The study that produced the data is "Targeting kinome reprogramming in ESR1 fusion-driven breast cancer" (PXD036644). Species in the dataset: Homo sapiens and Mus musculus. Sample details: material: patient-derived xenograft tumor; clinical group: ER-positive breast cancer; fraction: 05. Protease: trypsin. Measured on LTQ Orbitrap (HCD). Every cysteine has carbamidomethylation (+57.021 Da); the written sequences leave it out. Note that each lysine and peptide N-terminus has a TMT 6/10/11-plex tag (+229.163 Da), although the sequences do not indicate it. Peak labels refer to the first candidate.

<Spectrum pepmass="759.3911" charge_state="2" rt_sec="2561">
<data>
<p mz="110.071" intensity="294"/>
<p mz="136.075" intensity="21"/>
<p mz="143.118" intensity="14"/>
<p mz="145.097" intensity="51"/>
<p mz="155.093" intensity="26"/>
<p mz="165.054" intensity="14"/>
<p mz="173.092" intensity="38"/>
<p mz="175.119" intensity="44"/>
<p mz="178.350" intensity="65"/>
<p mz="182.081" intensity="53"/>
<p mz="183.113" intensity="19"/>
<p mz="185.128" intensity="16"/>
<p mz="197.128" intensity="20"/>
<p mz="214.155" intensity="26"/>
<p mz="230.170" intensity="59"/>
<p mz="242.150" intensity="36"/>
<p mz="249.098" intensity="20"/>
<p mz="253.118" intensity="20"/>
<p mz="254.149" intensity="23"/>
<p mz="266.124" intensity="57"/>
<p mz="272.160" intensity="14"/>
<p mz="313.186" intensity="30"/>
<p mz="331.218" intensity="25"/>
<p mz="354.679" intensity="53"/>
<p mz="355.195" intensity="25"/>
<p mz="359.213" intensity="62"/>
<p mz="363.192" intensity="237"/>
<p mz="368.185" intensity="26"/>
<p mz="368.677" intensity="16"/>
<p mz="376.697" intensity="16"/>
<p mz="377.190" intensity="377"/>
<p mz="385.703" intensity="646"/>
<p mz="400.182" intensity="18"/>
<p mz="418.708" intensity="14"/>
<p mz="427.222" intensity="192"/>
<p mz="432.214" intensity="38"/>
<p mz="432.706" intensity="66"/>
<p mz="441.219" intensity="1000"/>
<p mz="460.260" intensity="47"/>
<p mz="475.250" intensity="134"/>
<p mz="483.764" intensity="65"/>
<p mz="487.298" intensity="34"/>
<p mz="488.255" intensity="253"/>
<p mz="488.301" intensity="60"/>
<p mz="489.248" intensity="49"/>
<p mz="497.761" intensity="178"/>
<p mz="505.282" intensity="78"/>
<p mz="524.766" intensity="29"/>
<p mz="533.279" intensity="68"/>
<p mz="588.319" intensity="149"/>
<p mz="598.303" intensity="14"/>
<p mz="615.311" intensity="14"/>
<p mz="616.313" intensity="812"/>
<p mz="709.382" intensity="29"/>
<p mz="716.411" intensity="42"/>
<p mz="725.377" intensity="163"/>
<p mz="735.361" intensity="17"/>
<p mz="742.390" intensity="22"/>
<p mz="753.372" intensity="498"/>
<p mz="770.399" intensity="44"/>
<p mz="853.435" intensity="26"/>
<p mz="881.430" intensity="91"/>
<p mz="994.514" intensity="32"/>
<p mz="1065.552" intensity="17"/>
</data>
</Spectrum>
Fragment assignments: 182.081 = y(1)+ +Y; 253.118 = y(2)+ +A; 359.213 = b(1)+ +E; 488.255 = b(2)+ +E; 616.313 = b(3)+ +Q; 753.372 = b(4)+ +H; 881.430 = b(5)+ +Q; 441.219 = b(5)++; 994.514 = b(6)+ +L; 497.761 = b(6)++; 1065.552 = b(7)+ +A; 533.279 = b(7)++; 598.303 = b(3)-H2O+; 735.361 = b(4)-H2O+; 432.214 = b(5)-H2O++; 432.706 = b(5)-NH3++; 489.248 = b(6)-NH3++; 524.766 = b(7)-NH3++; 331.218 = a(1)+; 460.260 = a(2)+; 588.319 = a(3)+; 725.377 = a(4)+; 853.435 = a(5)+; 145.097 = int(TA-CO); 173.092 = int(TA); 185.128 = int(LA); 214.155 = int(QL-CO); 242.150 = int(QL); 254.149 = int(AVT-H2O); 266.124 = int(QH); 272.160 = int(AVT); 313.186 = int(QLA); 110.071 = H immonium; 136.075 = Y immonium; 230.170 = intact tag
Suggested sequence: EEQHQLAVTAY (confident, 99%)
Modified residues: only the fixed ones | Molecular formula: C64[13C]4H105N16[15N]O22 | Monoisotopic mass: 1516.7725 Da | Explained intensity: 65% | Source protein: Eukaryotic translation initiation factor 3 subunit A (EIF3A, Q14152) | Location: 547-557 | Taxon: Homo sapiens